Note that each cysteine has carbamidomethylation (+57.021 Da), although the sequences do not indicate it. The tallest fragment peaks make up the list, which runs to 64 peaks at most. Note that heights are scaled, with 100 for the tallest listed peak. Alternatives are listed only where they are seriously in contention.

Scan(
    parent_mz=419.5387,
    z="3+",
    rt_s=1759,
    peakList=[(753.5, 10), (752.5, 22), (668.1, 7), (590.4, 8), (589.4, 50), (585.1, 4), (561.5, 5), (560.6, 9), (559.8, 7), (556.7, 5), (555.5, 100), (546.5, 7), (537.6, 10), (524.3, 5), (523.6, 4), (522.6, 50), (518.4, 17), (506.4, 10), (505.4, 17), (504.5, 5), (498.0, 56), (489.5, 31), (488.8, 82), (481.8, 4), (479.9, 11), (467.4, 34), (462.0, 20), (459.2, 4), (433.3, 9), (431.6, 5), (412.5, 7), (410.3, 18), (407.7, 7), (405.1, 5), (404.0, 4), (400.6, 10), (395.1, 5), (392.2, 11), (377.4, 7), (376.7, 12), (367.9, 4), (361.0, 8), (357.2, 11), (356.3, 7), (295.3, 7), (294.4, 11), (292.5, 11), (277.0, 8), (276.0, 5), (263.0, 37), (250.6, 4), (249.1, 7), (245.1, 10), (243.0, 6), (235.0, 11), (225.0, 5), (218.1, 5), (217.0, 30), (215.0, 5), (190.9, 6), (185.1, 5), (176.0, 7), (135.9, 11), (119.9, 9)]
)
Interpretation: FDEIYASHFK (confident, 99%)
Calculated mass: 1255.5873 Da
Precursor mass error: +5.5 ppm
Share of listed intensity explained: 36%
Cleavages seen: 7 of 9
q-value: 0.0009
Observed mass: 1255.594 Da
Identified fragments:
245.1,b2-H2O
294.4,y2
376.7,y6++
392.2,b3
433.3,y7++
498.0,y8++
505.4,b4
518.4,y4
555.5,y9++
589.4,y5
590.4,y5 M+1
752.5,y6
753.5,y6 M+1

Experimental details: Sample details: organism: Thraustochytrium sp; strain: ATCC 26185; material: cells; treatment: NaCl 0 g/L. Cleavage enzyme: trypsin. Fragmentation method: CID. MS2 resolution: low (0.5 m/z tolerance).